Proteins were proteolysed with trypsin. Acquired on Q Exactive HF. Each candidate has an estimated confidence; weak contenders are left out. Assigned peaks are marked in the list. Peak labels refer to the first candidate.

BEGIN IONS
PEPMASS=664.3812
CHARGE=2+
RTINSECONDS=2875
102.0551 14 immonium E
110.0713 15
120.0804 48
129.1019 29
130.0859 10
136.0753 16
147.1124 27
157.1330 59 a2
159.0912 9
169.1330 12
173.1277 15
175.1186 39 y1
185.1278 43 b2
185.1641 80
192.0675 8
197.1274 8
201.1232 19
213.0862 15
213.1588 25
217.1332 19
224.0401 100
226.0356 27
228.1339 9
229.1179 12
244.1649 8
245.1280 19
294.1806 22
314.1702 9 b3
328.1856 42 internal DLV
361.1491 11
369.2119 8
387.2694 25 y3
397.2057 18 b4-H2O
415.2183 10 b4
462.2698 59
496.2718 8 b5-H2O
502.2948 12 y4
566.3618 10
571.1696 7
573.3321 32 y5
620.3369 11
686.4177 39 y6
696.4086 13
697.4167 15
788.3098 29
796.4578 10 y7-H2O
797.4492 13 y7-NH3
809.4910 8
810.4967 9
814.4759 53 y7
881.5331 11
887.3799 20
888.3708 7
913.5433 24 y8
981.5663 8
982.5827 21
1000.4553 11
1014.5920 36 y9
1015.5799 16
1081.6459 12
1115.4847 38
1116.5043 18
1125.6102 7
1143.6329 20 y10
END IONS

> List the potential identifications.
{"ALETVQLADLVR": 0.99}